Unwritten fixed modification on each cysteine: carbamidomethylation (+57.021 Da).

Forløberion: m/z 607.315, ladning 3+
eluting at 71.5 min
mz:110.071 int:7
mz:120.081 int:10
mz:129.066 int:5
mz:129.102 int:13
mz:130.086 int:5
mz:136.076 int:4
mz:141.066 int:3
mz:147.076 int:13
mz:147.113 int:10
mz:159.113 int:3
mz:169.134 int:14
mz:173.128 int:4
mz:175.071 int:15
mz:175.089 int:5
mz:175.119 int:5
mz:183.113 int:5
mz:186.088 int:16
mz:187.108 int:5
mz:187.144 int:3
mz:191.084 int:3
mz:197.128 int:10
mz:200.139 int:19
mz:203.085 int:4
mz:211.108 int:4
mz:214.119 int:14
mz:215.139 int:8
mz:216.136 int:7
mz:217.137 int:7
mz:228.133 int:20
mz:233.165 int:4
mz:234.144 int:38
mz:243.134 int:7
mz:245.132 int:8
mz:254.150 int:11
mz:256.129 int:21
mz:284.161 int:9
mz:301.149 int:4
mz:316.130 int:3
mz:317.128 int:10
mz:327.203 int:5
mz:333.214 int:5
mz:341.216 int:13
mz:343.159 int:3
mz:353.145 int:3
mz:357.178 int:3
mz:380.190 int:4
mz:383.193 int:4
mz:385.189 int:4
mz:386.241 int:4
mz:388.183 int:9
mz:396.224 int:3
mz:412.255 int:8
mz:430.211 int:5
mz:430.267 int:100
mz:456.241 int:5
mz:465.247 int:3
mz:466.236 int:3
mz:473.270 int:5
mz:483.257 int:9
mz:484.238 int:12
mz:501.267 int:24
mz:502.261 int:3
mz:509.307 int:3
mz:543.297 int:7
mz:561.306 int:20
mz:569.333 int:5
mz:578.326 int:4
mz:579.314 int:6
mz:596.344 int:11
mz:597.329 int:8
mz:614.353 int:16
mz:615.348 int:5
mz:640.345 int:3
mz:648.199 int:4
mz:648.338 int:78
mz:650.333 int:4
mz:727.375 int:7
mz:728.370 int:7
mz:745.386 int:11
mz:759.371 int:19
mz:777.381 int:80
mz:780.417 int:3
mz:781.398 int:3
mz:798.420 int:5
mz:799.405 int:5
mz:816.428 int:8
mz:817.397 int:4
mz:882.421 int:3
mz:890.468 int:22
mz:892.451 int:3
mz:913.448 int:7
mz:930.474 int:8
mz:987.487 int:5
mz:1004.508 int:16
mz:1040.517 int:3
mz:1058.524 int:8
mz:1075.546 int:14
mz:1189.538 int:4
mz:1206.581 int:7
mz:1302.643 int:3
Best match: SSVNLLMANLESMPVSK
Match confidence: 99%
Alternative assignments: n/a
Modified residues: none
Molecular formula: C77H134N20O26S2
Theoretical neutral mass: 1818.9220 Da
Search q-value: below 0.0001
Explained peaks: 129.102 -> y1-H2O; 130.086 -> y1-NH3; 147.076 -> a2; 147.113 -> y1; 159.113 -> internal SV-CO; 169.134 -> internal PV-CO; 175.071 -> b2; 175.089 -> internal MA-CO; 186.088 -> internal AN; 187.108 -> internal SV; 197.128 -> internal PV; 200.139 -> internal NL-CO; 203.085 -> internal MA; 214.119 -> internal VN; 215.139 -> internal LE-CO; 216.136 -> y2-H2O; 217.137 -> internal LM-CO; 228.133 -> internal NL; 234.144 -> y2; 243.134 -> internal LE; 245.132 -> internal LM; 256.129 -> b3-H2O; 284.161 -> internal PVS; 301.149 -> internal SVN; 316.130 -> internal SMP; 317.128 -> internal MAN; 327.203 -> internal VNL; 333.214 -> y3; 341.216 -> internal NLL; 357.178 -> internal NLE; 380.190 -> y7-H2O 2+; 388.183 -> b4; 412.255 -> y4-H2O; 430.211 -> internal LMAN; 430.267 -> y4; 473.270 -> a5; 483.257 -> b5-H2O; 484.238 -> b5-NH3; 501.267 -> b5; 543.297 -> y5-H2O; 561.306 -> y5; 596.344 -> b6-H2O; 597.329 -> b6-NH3; 614.353 -> b6; 648.338 -> y6; 727.375 -> b7-H2O; 728.370 -> b7-NH3; 745.386 -> b7; 759.371 -> y7-H2O; 777.381 -> y7; 798.420 -> b8-H2O; 799.405 -> b8-NH3; 816.428 -> b8; 890.468 -> y8; 913.448 -> b9-NH3; 930.474 -> b9; 987.487 -> y9-NH3; 1004.508 -> y9; 1058.524 -> y10-NH3; 1075.546 -> y10; 1206.581 -> y11; 1302.643 -> y12-NH3

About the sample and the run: Species in the dataset: Homo sapiens and Mus musculus. Recorded for this sample: strain: C57BL/6; material: cerebellum; genotype: Sacs knockout; extract: whole tissue lysate (8 M urea); method: Orbitrap Exploris 480. For digestion, trypsin was used. Fragmentation was done with HCD.